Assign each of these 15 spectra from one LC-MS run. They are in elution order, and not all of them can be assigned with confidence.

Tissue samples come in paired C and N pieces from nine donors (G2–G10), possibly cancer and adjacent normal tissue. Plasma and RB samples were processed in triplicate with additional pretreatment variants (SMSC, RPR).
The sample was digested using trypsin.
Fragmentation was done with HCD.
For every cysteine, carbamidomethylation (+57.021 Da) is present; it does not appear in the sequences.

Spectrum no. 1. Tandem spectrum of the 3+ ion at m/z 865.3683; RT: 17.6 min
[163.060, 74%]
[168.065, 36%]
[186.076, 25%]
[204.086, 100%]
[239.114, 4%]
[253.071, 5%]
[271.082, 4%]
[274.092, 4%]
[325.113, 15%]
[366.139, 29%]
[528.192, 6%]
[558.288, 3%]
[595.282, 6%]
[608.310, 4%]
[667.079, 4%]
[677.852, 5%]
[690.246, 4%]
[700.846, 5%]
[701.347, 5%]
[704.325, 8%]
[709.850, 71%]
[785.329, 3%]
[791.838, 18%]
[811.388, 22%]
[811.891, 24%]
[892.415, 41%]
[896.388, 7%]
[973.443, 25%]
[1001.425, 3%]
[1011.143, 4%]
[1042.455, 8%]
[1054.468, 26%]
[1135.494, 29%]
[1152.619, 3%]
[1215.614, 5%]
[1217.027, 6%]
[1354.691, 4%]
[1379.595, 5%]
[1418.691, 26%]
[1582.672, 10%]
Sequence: unidentified

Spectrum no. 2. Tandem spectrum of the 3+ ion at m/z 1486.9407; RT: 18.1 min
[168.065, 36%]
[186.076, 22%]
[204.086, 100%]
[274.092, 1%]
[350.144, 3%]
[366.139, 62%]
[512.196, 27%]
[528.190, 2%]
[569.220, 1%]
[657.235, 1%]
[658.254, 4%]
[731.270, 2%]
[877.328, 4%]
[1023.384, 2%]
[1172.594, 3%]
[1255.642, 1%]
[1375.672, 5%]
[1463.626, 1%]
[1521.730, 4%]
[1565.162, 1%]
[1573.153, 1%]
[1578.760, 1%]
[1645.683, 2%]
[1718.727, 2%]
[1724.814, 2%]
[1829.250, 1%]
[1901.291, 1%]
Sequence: unassigned

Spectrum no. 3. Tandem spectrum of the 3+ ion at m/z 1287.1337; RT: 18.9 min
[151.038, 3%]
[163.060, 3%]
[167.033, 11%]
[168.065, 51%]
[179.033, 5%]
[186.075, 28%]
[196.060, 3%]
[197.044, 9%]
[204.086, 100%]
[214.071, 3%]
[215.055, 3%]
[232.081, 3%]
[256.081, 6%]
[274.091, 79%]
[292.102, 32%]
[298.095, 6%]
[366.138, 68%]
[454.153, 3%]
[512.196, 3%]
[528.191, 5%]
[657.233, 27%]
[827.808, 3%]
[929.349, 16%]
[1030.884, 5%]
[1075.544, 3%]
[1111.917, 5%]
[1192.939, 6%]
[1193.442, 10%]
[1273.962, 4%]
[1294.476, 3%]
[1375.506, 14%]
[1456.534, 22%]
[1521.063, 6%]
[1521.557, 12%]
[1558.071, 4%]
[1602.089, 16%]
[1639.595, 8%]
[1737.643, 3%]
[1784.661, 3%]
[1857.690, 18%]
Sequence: no reliable match

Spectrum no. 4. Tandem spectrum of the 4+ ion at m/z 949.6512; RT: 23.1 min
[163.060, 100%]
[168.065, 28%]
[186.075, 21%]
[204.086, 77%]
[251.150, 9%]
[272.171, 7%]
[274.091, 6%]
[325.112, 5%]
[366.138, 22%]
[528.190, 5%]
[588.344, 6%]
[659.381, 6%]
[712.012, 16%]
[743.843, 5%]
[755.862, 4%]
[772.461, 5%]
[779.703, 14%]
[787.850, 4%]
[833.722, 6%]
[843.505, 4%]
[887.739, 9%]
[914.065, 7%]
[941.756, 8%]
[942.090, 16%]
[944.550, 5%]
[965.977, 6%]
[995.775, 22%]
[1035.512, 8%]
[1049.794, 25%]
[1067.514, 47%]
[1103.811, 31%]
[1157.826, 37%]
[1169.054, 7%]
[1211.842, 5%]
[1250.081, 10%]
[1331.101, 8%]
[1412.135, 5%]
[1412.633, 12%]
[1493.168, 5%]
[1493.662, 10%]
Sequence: IHM[Oxidation]DCSNLTALATSKPR carrying about 1865 Da of N-glycan of unsettled composition
How sure: fairly high
Marked peaks: 168.065 HexNAc-2H2O oxonium, 186.075 HexNAc-H2O oxonium, 204.086 HexNAc oxonium, 251.150 b2, 272.171 y2, 366.138 HexHexNAc oxonium, 528.190 Hex2HexNAc oxonium, 588.344 y5, 659.381 y6, 712.012 Y1+++, 772.461 y7, 779.703 Y2+++, 833.722 Y3+++, 843.505 y8, 887.739 Y4+++, 941.756 Y5+++, 942.090 Y5+++ 13C, 944.550 y9, 965.977 Y0++, 1067.514 Y1++, 1169.054 Y2++, 1250.081 Y3++, 1331.101 Y4++, 1412.135 Y5++, 1412.633 Y5++ 13C

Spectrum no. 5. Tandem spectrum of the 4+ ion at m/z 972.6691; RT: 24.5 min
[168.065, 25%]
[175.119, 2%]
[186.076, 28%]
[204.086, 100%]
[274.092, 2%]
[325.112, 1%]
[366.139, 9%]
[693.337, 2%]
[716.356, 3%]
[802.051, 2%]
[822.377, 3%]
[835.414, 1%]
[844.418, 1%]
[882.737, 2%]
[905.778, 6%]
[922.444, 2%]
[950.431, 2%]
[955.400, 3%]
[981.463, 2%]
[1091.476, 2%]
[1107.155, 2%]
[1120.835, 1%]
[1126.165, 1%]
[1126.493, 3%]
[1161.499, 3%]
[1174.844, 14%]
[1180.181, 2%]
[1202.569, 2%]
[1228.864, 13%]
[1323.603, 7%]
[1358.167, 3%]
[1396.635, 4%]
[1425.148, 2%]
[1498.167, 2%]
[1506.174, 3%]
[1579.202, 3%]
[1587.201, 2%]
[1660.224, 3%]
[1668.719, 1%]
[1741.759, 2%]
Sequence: unknown

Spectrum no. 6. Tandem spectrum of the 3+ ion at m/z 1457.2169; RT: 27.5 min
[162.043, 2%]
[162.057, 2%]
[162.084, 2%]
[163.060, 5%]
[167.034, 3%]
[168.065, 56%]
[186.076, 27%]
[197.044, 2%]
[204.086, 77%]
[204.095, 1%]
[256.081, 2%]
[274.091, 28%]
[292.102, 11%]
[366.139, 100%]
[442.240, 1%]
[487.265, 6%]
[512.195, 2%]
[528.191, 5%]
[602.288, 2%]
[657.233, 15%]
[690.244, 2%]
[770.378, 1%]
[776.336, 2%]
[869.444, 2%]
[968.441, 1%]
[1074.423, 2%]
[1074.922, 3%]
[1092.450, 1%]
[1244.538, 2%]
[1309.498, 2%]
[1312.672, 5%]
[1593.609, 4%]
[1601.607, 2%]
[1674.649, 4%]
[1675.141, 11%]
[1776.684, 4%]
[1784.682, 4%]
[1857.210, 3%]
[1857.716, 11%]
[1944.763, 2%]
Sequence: GN[Glycan:HexNAc5Hex6Fuc1NeuAc1]FSTEGCGCVCEPGWK
How sure: fairly high
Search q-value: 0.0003
Stretches of unproven order: G1-E6, G7-C8, G9-V11, C12-E13, P14-K17
Marked peaks: 168.065 HexNAc-2H2O oxonium, 186.076 HexNAc-H2O oxonium, 204.086 HexNAc oxonium, 274.091 NeuAc-H2O oxonium, 292.102 NeuAc oxonium, 366.139 HexHexNAc oxonium, 487.265 y4, 512.195 HexHexNAcFuc oxonium, 528.191 Hex2HexNAc oxonium, 657.233 HexHexNAcNeuAc oxonium, 776.336 y6, 1074.423 Y1++, 1074.922 Y1++ 13C, 1092.450 y9, 1309.498 y11, 1944.763 Y0

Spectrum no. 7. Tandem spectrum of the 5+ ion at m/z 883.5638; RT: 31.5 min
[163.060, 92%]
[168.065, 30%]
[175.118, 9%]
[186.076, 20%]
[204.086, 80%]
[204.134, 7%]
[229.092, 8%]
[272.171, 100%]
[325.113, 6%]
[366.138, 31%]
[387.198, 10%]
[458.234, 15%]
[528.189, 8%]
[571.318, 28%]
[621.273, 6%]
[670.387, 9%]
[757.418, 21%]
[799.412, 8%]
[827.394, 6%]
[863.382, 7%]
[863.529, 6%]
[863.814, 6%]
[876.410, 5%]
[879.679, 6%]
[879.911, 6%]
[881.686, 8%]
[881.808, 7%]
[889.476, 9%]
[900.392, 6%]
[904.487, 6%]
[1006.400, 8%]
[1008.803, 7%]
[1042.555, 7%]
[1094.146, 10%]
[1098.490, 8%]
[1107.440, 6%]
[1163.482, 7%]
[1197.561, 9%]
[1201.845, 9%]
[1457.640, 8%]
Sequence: HNN[Glycan:HexNAc2Hex8]DTQHIWESDSNEFSVIADPR
How sure: fairly high
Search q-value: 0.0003
Stretches of unproven order: H1-E15
Marked peaks: 168.065 HexNAc-2H2O oxonium, 175.118 y1, 186.076 HexNAc-H2O oxonium, 204.086 HexNAc oxonium, 229.092 int NN, 272.171 y2, 366.138 HexHexNAc oxonium, 387.198 y3, 458.234 y4, 528.189 Hex2HexNAc oxonium, 571.318 y5, 670.387 y6, 757.418 y7, 904.487 y8, 1201.845 Y5+++, 1457.640 Y1++

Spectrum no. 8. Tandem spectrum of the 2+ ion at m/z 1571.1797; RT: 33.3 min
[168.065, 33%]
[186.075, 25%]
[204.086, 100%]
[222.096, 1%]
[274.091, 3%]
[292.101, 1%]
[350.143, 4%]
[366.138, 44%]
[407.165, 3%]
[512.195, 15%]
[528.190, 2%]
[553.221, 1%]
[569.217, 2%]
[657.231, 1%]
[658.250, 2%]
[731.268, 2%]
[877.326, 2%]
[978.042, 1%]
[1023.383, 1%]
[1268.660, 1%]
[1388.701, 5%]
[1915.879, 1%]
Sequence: unidentified

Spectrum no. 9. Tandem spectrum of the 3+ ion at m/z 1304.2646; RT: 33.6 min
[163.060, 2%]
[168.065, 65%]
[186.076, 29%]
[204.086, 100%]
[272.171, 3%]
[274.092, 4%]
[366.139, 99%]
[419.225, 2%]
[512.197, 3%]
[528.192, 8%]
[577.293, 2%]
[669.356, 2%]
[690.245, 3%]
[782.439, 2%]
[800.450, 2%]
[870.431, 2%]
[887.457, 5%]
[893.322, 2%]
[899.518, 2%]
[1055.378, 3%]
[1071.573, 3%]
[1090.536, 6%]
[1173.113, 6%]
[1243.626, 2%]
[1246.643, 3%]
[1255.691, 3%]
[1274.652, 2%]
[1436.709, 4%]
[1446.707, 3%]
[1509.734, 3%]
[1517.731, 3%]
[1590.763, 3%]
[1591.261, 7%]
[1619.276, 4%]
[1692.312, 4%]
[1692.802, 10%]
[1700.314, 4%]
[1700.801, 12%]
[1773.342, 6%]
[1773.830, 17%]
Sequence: SLTQGSLIVGDLAPVNGTSQGK with an N-glycan of about 1769 Da, composition not settled
How sure: fairly high
Marked peaks: 168.065 HexNAc-2H2O oxonium, 186.076 HexNAc-H2O oxonium, 204.086 HexNAc oxonium, 366.139 HexHexNAc oxonium, 419.225 y4, 512.197 HexHexNAcFuc oxonium, 528.192 Hex2HexNAc oxonium, 577.293 y6, 669.356 b7-H2O, 782.439 b8-H2O, 800.450 b8, 870.431 y9-NH3, 887.457 y9, 899.518 b9, 1071.573 b11, 1173.113 Y1++, 1243.626 y13, 1255.691 b13, 1274.652 Y2++, 1436.709 Y4++, 1517.731 Y5++

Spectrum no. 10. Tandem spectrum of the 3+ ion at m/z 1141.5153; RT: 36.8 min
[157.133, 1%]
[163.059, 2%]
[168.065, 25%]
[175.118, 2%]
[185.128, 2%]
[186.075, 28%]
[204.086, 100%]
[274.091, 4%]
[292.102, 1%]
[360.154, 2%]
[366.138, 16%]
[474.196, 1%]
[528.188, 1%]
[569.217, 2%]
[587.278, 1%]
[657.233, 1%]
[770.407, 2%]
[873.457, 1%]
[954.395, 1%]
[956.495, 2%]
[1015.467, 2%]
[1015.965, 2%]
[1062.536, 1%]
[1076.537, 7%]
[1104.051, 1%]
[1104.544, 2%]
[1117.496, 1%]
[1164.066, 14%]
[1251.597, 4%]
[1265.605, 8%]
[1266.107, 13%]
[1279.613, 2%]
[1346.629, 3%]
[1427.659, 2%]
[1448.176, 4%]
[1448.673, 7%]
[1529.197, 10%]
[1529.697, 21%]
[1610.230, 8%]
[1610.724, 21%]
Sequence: no peptide assigned

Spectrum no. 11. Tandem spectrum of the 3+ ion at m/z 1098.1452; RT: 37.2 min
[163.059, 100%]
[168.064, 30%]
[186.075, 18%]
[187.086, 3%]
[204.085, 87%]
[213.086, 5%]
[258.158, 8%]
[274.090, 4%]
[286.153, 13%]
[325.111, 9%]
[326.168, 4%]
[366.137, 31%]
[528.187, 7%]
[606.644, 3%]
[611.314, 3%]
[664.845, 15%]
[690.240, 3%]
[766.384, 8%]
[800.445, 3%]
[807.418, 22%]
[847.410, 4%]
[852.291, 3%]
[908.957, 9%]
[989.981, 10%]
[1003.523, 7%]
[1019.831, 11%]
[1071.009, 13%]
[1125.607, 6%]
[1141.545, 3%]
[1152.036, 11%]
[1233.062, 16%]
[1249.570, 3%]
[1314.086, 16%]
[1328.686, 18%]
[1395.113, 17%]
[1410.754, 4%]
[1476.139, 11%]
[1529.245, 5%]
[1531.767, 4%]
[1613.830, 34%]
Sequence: unknown

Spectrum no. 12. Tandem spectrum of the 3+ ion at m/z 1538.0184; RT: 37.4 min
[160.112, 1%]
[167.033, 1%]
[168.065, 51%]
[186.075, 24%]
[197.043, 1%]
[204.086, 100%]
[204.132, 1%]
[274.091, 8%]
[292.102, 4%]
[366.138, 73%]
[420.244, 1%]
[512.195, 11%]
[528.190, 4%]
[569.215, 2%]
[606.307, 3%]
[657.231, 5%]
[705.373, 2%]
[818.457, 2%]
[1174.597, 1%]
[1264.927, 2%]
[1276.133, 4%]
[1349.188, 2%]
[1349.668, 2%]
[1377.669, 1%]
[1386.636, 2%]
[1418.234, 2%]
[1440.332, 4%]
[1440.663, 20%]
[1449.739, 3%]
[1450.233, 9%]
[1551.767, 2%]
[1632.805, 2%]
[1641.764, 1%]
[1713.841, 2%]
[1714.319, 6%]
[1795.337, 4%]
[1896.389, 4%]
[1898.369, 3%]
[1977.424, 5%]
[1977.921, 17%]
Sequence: no reliable match

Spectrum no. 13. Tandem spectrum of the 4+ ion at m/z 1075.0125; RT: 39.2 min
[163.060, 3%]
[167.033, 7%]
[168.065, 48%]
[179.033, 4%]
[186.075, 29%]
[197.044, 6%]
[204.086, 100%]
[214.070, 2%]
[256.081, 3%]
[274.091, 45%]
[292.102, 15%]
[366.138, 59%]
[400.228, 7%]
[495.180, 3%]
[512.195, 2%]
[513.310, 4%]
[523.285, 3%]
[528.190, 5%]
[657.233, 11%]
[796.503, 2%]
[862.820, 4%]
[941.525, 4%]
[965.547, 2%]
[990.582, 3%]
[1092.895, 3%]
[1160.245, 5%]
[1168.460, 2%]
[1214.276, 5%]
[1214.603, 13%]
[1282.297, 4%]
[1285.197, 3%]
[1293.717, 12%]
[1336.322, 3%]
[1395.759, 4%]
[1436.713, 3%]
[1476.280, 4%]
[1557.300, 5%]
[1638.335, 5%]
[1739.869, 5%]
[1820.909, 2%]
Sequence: no reliable match

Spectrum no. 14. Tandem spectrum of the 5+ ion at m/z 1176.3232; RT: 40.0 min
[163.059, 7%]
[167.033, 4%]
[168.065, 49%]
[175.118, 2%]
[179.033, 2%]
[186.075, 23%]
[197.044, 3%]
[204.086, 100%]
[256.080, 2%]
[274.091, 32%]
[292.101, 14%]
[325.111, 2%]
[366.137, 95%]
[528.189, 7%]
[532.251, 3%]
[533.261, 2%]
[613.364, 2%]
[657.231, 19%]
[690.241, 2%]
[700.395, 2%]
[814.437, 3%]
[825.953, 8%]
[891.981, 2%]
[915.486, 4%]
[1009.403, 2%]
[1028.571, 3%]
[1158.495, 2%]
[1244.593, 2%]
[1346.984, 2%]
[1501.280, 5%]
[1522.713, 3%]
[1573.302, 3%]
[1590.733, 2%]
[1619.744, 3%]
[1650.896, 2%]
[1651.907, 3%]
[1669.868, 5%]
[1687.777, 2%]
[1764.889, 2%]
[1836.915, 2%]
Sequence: unknown

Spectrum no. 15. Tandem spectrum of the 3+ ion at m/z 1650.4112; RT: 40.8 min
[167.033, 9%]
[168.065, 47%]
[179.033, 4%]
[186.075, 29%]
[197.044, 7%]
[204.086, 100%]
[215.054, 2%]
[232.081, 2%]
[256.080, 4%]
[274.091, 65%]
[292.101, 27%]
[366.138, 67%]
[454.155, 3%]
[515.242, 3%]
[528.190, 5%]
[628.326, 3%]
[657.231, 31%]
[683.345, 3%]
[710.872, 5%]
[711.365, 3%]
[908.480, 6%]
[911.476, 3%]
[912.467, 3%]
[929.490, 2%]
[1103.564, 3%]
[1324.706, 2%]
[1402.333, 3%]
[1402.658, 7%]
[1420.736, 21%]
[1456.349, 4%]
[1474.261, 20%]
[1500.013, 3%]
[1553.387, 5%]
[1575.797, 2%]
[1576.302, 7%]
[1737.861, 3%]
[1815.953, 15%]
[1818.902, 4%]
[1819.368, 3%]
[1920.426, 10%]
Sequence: IADTNITSIPQGLPPSLTELHLDGNK, glycosylated (about 2205 Da of glycan, composition uncertain)
How sure: fairly high
Marked peaks: 168.065 HexNAc-2H2O oxonium, 186.075 HexNAc-H2O oxonium, 204.086 HexNAc oxonium, 274.091 NeuAc-H2O oxonium, 292.101 NeuAc oxonium, 366.138 HexHexNAc oxonium, 515.242 b5, 528.190 Hex2HexNAc oxonium, 628.326 b6, 657.231 HexHexNAcNeuAc oxonium, 683.345 y6, 710.872 y13++, 711.365 b7-H2O, 908.480 y17++, 911.476 b9-H2O, 912.467 b9-NH3, 929.490 b9, 1324.706 b13, 1420.736 y13, 1474.261 Y1++, 1575.797 Y2++, 1576.302 Y2++ 13C, 1737.861 Y4++, 1815.953 y17